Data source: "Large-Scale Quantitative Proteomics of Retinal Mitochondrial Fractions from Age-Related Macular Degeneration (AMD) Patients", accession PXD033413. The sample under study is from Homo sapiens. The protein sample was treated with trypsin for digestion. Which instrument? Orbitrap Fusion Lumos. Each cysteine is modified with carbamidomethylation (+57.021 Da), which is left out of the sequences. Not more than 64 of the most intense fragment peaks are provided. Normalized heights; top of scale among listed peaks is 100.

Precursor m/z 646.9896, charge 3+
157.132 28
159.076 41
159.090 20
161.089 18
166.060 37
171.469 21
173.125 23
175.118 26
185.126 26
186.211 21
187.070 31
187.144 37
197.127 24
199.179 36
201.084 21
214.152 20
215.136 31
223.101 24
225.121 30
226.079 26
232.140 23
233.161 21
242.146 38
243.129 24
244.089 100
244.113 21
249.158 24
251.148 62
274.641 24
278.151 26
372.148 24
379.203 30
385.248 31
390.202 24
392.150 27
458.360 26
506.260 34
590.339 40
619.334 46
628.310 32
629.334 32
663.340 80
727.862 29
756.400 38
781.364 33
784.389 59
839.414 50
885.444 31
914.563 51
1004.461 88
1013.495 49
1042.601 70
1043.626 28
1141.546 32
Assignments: 278.15 y2 +MK | 506.26 y4 +DL | 756.40 y6 +HL | 885.44 y7 +E | 1013.50 y8 +Q | 1141.55 y9 +Q | 663.34 y11 2+ +AL | 727.86 y12 2+ +E | 244.09 b2 +DQ | 372.15 b3 +Q | 226.08 b2-H2O | 781.36 b7-NH3
Best match: DQQLEALQQEHLDLMK (99%)
Formula: C82H135N23O29S
Backbone bonds with an ion: 10 of 15
From protein: Golgin subfamily A member 3 (GOLGA3, Q08378)
Protein positions: 709-724